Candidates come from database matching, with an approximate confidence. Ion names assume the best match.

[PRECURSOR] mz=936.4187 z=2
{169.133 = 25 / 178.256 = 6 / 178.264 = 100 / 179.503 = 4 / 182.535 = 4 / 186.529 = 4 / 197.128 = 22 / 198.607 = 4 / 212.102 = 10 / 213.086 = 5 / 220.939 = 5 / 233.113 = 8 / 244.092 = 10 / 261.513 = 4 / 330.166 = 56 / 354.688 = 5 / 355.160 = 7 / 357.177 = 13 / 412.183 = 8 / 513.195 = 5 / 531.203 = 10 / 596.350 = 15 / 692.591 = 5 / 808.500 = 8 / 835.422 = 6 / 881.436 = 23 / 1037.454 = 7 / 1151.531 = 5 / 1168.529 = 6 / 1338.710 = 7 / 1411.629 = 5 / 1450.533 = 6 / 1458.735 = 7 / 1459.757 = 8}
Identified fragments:
233.113 y2+
244.092 b2+
330.166 y3+
355.160 int(PQE)
357.177 int(LQD)
412.183 int(PQEG)
513.195 b5-H2O+
531.203 b5+
1037.454 b10-H2O+
1411.629 b13+
Peptide: NEEGTPQEGILQDMPVD
Certainty: 0.90
Elemental formula: C77H122N20O32S
Monoisotopic mass: 1870.8255 Da
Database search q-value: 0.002

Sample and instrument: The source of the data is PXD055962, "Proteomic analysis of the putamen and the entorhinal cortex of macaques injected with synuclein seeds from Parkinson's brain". Proteolytic enzyme: trypsin. Spectra from Orbitrap Fusion Lumos, fragmentation method HCD.